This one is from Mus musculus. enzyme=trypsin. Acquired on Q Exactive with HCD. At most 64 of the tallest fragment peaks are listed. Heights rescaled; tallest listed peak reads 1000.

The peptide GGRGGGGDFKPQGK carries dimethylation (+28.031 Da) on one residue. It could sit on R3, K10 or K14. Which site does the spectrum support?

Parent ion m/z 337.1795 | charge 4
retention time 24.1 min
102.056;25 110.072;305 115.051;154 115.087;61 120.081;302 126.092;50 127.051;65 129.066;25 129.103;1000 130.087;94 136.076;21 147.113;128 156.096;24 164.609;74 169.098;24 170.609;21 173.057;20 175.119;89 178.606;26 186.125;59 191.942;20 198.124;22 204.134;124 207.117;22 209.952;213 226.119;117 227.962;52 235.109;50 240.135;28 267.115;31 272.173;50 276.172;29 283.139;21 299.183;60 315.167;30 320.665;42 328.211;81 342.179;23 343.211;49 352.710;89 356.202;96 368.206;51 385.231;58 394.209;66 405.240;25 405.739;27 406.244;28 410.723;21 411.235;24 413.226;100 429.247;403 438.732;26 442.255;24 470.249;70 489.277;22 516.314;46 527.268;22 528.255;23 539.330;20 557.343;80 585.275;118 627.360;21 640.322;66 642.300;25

Site assignment: R3 (GGR[Dimethyl]GGGGDFKPQGK). On the basis of y6^2 at 352.710, b4 at 356.202 and b5 at 413.226, the site that fits is R3, not K10. Localization to R3 is in line with y1 at 147.113, y2 at 204.134 and y4 at 429.247; localization to K14 is not.

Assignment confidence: 85%
Fragment annotation:
  115.05 b2
  120.08 immonium F
  129.10 y1-H2O
  130.09 y1-NH3
  147.11 y1
  178.61 b4^2
  186.13 y2-H2O
  204.13 y2
  207.12 b5^2
  283.14 int PQG
  299.18 b3
  315.17 y3-NH3
  328.21 a4
  352.71 y6^2
  356.20 b4
  385.23 a5
  411.24 y4-H2O
  413.23 b5
  429.25 y4
  438.73 y8^2
  442.26 a6
  470.25 b6
  527.27 b7
  557.34 y5
  642.30 b8